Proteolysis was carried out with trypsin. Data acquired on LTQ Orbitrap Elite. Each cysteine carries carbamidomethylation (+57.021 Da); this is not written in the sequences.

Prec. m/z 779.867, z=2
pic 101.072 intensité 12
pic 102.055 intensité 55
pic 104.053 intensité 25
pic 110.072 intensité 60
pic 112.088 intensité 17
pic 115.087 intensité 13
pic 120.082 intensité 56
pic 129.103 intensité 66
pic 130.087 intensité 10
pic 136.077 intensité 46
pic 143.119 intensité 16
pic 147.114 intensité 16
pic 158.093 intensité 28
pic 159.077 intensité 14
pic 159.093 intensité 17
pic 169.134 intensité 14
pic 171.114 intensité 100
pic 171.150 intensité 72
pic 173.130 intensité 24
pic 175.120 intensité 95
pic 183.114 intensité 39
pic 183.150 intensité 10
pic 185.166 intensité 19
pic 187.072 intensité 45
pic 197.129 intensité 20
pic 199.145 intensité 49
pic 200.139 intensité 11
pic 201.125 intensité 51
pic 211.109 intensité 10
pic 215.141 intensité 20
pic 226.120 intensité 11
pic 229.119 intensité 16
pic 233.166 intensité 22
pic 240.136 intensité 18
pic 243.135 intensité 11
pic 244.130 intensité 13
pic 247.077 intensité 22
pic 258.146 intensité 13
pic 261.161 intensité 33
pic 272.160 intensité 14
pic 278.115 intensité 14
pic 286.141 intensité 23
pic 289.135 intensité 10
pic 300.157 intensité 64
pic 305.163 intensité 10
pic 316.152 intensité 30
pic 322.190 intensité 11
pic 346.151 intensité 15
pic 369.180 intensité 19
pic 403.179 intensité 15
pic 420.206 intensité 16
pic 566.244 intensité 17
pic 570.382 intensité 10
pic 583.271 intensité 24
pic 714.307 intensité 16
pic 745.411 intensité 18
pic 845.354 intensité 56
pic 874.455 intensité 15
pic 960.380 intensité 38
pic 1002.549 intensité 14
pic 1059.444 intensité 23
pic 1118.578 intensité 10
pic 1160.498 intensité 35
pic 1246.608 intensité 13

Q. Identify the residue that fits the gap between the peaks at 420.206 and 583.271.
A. A difference of 163.065 is observed; it matches tyrosine (Y), residue mass 163.063.

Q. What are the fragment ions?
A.
ion	m/z
y(1)+	175.12
y(4)+	420.21
y(5)+	583.27
y(6)+	714.31
y(7)+	845.35
y(8)+	960.38
y(9)+	1059.44
y(10)+	1160.50
b(2)+	171.11
b(3)+	300.16
y(1)-NH3+	158.09
y(2)-NH3+	289.14
y(4)-NH3+	403.18
y(5)-NH3+	566.24
a(2)+	143.12
a(3)+	272.16
internal YGG	278.12
internal GEV	286.14
internal TVD	316.15
E immonium	102.06
M immonium	104.05
R-NH3 immonium	112.09
Y immonium	136.08

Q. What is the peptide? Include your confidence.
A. IGEVTVDMMYGGMR, firm, 99%

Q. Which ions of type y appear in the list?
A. y1, y4, y5, y6, y7, y8, y9 and y10.

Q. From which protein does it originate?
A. Citrate synthase (CSKR_105539, A0A8T1MCD1, Clonorchis sinensis), residues 59 to 72.

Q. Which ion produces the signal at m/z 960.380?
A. m/z 960.380 is identified as y(8)+, representing the last 8 residues (DMMYGGMR), charge 1+.